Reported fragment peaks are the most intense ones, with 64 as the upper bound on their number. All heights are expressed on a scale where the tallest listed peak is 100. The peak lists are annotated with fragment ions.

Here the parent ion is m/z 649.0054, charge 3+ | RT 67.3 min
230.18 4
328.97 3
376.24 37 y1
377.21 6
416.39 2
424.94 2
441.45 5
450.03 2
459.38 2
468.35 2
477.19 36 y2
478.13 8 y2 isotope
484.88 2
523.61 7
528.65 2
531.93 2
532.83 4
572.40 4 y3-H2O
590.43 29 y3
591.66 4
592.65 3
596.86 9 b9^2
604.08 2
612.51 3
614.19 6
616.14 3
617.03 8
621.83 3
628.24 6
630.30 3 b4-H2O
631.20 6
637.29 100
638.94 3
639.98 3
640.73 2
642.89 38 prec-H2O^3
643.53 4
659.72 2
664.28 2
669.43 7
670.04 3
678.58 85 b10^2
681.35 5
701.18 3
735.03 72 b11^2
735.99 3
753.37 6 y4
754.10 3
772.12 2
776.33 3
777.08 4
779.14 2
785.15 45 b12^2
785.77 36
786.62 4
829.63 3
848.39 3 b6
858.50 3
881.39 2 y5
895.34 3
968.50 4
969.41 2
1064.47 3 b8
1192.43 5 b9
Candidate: (tmt)-SM(ox)PSEASEQYLTK(tmt)
Confidence: 99%
Modifications: a TMT 6/10/11-plex tag on the N-terminus, oxidation on M2 and a TMT 6/10/11-plex tag on K13 | Theoretical neutral mass: 1943.9916 Da | Precursor error: +1.4 ppm | Matched intensity: 56% | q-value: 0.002 | Source protein: Neuronal cell adhesion molecule (Nrcam, Q810U4) | Protein's organism: Mus musculus | Precursor neutral mass: 1943.994 Da | Order taken from the database: S1-A6, S7-E8

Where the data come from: The study's record names Homo sapiens and Mus musculus. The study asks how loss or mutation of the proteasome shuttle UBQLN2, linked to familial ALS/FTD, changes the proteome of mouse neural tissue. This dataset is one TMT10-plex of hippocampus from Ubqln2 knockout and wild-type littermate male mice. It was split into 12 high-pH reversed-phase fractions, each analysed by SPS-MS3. Sample details: material: hippocampus; tmt channels: Ubqln2 knockout and wild type littermates mixed; method: TMT10-plex SPS-MS3, Orbitrap Fusion; fraction: 3. Proteins were subjected to digestion with trypsin. Fragmentation = CID. Fragments were measured at unit resolution, so match them within 0.5 m/z.